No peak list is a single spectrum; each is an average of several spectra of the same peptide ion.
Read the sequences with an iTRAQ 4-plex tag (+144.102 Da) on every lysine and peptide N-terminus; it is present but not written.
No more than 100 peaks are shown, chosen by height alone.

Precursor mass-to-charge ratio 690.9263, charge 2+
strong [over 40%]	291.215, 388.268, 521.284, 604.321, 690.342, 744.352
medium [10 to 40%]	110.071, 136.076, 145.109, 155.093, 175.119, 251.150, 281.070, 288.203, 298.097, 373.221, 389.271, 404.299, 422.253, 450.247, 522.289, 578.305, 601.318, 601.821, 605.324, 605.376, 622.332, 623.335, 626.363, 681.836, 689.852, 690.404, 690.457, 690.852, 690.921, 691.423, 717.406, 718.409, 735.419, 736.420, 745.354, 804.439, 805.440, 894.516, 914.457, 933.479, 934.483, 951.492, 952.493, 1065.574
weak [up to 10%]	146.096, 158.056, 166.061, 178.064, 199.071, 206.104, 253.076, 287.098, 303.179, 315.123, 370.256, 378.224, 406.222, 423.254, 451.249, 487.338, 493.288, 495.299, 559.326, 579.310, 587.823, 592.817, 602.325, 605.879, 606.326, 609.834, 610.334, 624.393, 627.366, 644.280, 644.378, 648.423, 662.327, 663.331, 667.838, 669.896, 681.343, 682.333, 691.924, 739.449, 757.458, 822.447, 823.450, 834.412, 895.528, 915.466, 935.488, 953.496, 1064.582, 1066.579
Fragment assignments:
291.215 → y(1) +K
388.268 → y(2) +P
487.338 → y(3) +V
624.393 → y(4) +H
373.221 → b(2) +LD
644.378 → b(5) +LGT
757.458 → b(6) +I
894.516 → b(7) +H
370.256 → y(2)-H2O
626.363 → b(5)-H2O
739.449 → b(6)-H2O
690.921 → p^2+
110.071 → H immonium
145.109 → cleaved tag
389.271 → y(2) 13C
627.366 → b(5)-H2O 13C
691.423 → p^2+ 13C
691.924 → p^2+ 13C2
895.528 → b(7) 13C
Best candidate: LDLGTIHVPK, confident, 99%
Formula: C58[13C]6H109N15[15N]2O16 | Cleavages seen: 6 of 9 | Residues whose order the peaks leave open: L1-D2, L3-T5

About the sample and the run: Material from Plasmodium falciparum was analysed. Fragmentation was done with HCD.